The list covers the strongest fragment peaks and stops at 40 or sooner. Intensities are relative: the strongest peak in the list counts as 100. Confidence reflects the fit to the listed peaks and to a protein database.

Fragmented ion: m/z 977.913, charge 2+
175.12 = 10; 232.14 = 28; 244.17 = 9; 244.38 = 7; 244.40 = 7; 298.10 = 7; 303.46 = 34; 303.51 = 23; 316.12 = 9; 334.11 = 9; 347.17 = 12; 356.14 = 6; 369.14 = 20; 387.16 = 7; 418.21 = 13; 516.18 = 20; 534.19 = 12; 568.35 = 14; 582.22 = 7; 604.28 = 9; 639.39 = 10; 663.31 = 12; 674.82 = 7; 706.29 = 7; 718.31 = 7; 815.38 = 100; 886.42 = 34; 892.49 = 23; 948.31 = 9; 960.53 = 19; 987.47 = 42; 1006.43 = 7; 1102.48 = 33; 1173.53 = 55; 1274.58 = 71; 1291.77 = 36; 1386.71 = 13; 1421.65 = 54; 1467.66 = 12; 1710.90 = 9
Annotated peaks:
m/z 175.12: y1
m/z 232.14: y2
m/z 347.17: y3
m/z 418.21: y4
m/z 604.28: y5
m/z 815.38: y7
m/z 886.42: y8
m/z 987.47: y9
m/z 1102.48: y10
m/z 1173.53: y11
m/z 1274.58: y12
m/z 1421.65: y13
m/z 316.12: b3
m/z 387.16: b4
m/z 534.19: b5
m/z 298.10: b3-H2O
m/z 369.14: b4-H2O
m/z 516.18: b5-H2O
m/z 718.31: b7-CH4SO
m/z 334.11: DAM(+15.99) internal
ID: EADAM(+15.99)FTADTAPNWADGR 0.99
Formula: C82H119N23O31S; Intensity explained: 67%; Cleavages seen: 14 of 17; Stretches of unproven order: E1-D3, P12-N13

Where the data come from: Source organism: Drosophila melanogaster. Recorded for this sample: material: cultured cells; medium: Schneider's Drosophila medium; time: 48 h. Protease used: trypsin. The measurements used Q Exactive HF as the mass spectrometer and HCD for fragmentation.